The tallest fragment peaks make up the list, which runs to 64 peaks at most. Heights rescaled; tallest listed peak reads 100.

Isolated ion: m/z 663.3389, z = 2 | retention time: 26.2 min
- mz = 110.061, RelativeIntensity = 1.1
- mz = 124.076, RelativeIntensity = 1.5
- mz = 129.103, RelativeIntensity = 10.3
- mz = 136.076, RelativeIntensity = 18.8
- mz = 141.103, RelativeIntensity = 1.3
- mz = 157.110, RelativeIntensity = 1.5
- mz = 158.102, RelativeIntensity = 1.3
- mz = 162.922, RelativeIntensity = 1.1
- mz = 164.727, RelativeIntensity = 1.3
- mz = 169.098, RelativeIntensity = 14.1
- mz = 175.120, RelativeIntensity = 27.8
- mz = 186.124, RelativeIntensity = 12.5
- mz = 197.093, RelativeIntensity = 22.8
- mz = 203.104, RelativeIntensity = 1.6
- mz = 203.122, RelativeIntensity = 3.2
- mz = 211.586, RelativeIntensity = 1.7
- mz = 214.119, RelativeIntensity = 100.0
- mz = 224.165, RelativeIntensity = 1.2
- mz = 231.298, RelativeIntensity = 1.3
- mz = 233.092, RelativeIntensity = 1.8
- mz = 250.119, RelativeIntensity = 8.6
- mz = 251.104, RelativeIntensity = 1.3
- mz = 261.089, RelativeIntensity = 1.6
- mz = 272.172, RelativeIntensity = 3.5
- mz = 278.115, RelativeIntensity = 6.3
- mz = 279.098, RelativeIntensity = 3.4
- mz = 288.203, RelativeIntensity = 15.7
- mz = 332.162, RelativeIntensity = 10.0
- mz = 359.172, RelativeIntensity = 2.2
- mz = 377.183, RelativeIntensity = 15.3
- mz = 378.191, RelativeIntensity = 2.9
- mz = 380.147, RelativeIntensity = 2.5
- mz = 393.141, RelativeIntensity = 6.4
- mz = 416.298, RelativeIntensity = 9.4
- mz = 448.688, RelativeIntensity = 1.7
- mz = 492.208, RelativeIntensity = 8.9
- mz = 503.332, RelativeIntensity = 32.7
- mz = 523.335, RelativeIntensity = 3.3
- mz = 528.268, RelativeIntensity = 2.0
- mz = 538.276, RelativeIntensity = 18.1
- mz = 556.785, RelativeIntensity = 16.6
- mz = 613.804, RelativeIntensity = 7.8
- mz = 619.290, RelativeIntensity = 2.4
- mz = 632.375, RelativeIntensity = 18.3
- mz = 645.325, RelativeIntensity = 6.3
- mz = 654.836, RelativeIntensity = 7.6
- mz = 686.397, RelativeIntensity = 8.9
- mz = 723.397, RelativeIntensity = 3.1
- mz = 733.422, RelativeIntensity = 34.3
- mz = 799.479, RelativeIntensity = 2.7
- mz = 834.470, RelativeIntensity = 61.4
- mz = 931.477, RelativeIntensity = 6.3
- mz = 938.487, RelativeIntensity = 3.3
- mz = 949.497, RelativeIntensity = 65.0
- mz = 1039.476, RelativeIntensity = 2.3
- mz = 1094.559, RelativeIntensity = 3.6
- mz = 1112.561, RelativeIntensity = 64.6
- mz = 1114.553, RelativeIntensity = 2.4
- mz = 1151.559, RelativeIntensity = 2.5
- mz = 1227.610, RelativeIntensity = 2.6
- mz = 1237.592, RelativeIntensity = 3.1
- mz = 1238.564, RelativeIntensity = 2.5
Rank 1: VNYDTTESKLR
Match probability: 0.99
PTMs: none; Chemical formula: C56H92N16O21; Calculated monoisotopic mass: 1324.6623 Da; Mass error: +0.7 ppm; Share of listed intensity explained: 81%; Cleavages seen: 10 of 10; From protein: U1 small nuclear ribonucleoprotein 70 kDa (SNRNP70, P08621); Species: Homo sapiens
Peak assignments:
- mz = 110.061, RelativeIntensity = 1.1, annotation = ?
- mz = 124.076, RelativeIntensity = 1.5, annotation = ?
- mz = 129.103, RelativeIntensity = 10.3, annotation = ?
- mz = 136.076, RelativeIntensity = 18.8, annotation = imm Y
- mz = 141.103, RelativeIntensity = 1.3, annotation = ?
- mz = 157.110, RelativeIntensity = 1.5, annotation = y1-H2O
- mz = 158.102, RelativeIntensity = 1.3, annotation = ?
- mz = 162.922, RelativeIntensity = 1.1, annotation = ?
- mz = 164.727, RelativeIntensity = 1.3, annotation = ?
- mz = 169.098, RelativeIntensity = 14.1, annotation = ?
- mz = 175.120, RelativeIntensity = 27.8, annotation = y1
- mz = 186.124, RelativeIntensity = 12.5, annotation = a2
- mz = 197.093, RelativeIntensity = 22.8, annotation = b2-NH3
- mz = 203.104, RelativeIntensity = 1.6, annotation = int. TT
- mz = 203.122, RelativeIntensity = 3.2, annotation = ?
- mz = 211.586, RelativeIntensity = 1.7, annotation = ?
- mz = 214.119, RelativeIntensity = 100.0, annotation = b2
- mz = 224.165, RelativeIntensity = 1.2, annotation = ?
- mz = 231.298, RelativeIntensity = 1.3, annotation = ?
- mz = 233.092, RelativeIntensity = 1.8, annotation = ?
- mz = 250.119, RelativeIntensity = 8.6, annotation = int. NY-CO
- mz = 251.104, RelativeIntensity = 1.3, annotation = int. YD-CO
- mz = 261.089, RelativeIntensity = 1.6, annotation = ?
- mz = 272.172, RelativeIntensity = 3.5, annotation = ?
- mz = 278.115, RelativeIntensity = 6.3, annotation = int. NY
- mz = 279.098, RelativeIntensity = 3.4, annotation = int. YD
- mz = 288.203, RelativeIntensity = 15.7, annotation = y2
- mz = 332.162, RelativeIntensity = 10.0, annotation = ?
- mz = 359.172, RelativeIntensity = 2.2, annotation = b3-H2O
- mz = 377.183, RelativeIntensity = 15.3, annotation = b3
- mz = 378.191, RelativeIntensity = 2.9, annotation = ?
- mz = 380.147, RelativeIntensity = 2.5, annotation = int. YDT
- mz = 393.141, RelativeIntensity = 6.4, annotation = int. NYD
- mz = 416.298, RelativeIntensity = 9.4, annotation = y3
- mz = 448.688, RelativeIntensity = 1.7, annotation = ?
- mz = 492.208, RelativeIntensity = 8.9, annotation = b4
- mz = 503.332, RelativeIntensity = 32.7, annotation = y4
- mz = 523.335, RelativeIntensity = 3.3, annotation = ?
- mz = 528.268, RelativeIntensity = 2.0, annotation = ?
- mz = 538.276, RelativeIntensity = 18.1, annotation = ?
- mz = 556.785, RelativeIntensity = 16.6, annotation = y9²⁺
- mz = 613.804, RelativeIntensity = 7.8, annotation = y10²⁺
- mz = 619.290, RelativeIntensity = 2.4, annotation = ?
- mz = 632.375, RelativeIntensity = 18.3, annotation = y5
- mz = 645.325, RelativeIntensity = 6.3, annotation = ?
- mz = 654.836, RelativeIntensity = 7.6, annotation = ?
- mz = 686.397, RelativeIntensity = 8.9, annotation = ?
- mz = 723.397, RelativeIntensity = 3.1, annotation = ?
- mz = 733.422, RelativeIntensity = 34.3, annotation = y6
- mz = 799.479, RelativeIntensity = 2.7, annotation = ?
- mz = 834.470, RelativeIntensity = 61.4, annotation = y7
- mz = 931.477, RelativeIntensity = 6.3, annotation = ?
- mz = 938.487, RelativeIntensity = 3.3, annotation = ?
- mz = 949.497, RelativeIntensity = 65.0, annotation = y8
- mz = 1039.476, RelativeIntensity = 2.3, annotation = ?
- mz = 1094.559, RelativeIntensity = 3.6, annotation = y9-H2O
- mz = 1112.561, RelativeIntensity = 64.6, annotation = y9
- mz = 1114.553, RelativeIntensity = 2.4, annotation = ?
- mz = 1151.559, RelativeIntensity = 2.5, annotation = b10
- mz = 1227.610, RelativeIntensity = 2.6, annotation = ?
- mz = 1237.592, RelativeIntensity = 3.1, annotation = ?
- mz = 1238.564, RelativeIntensity = 2.5, annotation = ?

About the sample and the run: Derived from Homo sapiens. enzyme=trypsin. The experiment used HCD for fragmentation.